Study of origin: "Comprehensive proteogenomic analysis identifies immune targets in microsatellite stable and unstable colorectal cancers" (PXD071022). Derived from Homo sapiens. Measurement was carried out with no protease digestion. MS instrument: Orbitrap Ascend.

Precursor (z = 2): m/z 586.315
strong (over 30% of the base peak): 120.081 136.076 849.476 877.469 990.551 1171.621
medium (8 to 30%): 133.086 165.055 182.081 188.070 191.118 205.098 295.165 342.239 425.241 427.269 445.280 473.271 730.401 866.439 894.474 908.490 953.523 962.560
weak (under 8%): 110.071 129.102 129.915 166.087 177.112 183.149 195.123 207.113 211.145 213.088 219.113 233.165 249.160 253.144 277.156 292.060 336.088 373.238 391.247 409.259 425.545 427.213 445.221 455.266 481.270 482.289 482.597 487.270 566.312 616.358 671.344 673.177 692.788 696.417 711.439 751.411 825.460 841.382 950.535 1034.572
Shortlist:
- AFQRLNFLY (99%)
Formula: C57H82N14O13
Explained intensity: 59%
Taxon: Homo sapiens
Explained peaks:
  877.469 b7
  120.081 imm(F)
  990.551 b8
  849.476 a7
  136.076 imm(Y)
  1171.621 precursor
  730.401 b6
  182.081 y1
  191.118 a2
  962.560 a8
  295.165 y2
  953.523 y7
  219.113 b2
  825.460 y6
  616.358 b5
  487.270 b8-NH3^2
  277.156 y2-H2O